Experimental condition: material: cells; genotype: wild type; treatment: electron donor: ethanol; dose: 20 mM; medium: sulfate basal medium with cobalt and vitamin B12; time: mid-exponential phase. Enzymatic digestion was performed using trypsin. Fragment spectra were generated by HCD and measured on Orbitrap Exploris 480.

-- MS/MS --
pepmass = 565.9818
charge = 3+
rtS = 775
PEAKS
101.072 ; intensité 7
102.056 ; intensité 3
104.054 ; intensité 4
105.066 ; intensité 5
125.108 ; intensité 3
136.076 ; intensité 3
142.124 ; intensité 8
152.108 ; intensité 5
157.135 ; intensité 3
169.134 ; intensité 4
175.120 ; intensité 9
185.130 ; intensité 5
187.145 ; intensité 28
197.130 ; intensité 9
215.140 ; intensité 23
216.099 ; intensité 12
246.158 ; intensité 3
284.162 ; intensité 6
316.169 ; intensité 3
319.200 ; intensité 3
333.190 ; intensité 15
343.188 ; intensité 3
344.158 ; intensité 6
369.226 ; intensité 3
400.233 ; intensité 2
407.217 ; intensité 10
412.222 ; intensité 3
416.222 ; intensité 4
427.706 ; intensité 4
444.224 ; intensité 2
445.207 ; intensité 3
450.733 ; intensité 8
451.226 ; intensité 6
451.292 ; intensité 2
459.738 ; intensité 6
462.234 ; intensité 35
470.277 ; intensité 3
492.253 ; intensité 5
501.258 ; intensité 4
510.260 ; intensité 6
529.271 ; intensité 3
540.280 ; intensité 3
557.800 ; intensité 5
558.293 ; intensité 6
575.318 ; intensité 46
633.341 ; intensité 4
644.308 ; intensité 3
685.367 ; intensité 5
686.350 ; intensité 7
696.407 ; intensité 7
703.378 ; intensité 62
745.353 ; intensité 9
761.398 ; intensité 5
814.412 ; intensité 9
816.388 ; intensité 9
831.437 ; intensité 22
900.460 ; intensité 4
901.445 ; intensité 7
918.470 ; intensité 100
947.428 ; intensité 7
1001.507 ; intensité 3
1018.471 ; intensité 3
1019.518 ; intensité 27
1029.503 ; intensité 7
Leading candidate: KVQTAPAPAAGAYTPPR - leaning, 70%; else none of these - doubtful, 30%
Annotated peaks: immonium Q at 101.07, immonium Y at 136.08, y1 at 175.12, y3 at 369.23, y4 at 470.28, y10-NH3(2+) at 492.25, y5 at 633.34, b7 at 696.41, y7 at 761.40
Further peaks fit a co-eluting peptide: LTSQQIESAR, charge 2, m/z 566.81; its peaks: b2 at 215.14, y2 at 246.16, y3 at 333.19, y4 at 462.23, b5 at 558.29, y5 at 575.32, y6 at 703.38, y7 at 831.44, y8 at 918.47, y9 at 1019.52